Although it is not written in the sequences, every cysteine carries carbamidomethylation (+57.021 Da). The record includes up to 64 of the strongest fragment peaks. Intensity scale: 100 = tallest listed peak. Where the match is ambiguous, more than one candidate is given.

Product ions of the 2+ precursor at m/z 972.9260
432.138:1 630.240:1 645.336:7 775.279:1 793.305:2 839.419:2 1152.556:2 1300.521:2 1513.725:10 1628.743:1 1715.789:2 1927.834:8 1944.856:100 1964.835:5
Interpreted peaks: 645.336 y5 | 839.419 y7 | 1152.556 y10 | 1513.725 y13 | 1628.743 y14 | 1715.789 y15 | 432.138 b4 | 630.240 b6 | 793.305 b7 | 1300.521 b12 | 1944.856 precursor
Candidates, best first:
1) NDSDPTYGQQGHPNTWK (confidence 90%)
Mods: none
Molecular formula: C83H117N25O30
Theoretical neutral mass: 1943.8398 Da
Mass error: -1.2 ppm
Explained intensity: 90%
Backbone bonds with an ion: 7 of 16
From protein: Lipoma-preferred partner (LPP, Q93052)
Order taken from the database: N1-D2, P5-T6, G8-Q10, G11-H12, P13-K17

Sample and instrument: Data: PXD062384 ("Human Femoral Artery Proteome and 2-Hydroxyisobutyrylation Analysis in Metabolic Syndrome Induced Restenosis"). Sample source (organism): Homo sapiens. The study examines how metabolic syndrome relates to restenosis after stenting in peripheral arterial disease, profiling the proteome and lysine 2-hydroxyisobutyrylation (Khib) in human femoral artery tissue. Whole-proteome and Khib-modified peptide analyses were performed on restenotic vessels from patients with and without metabolic syndrome. Peptides were produced with trypsin as the protease. Which instrument? timsTOF Pro. These are deconvoluted peaks, so an ion of higher charge, the precursor included, can appear at its 1+ m/z.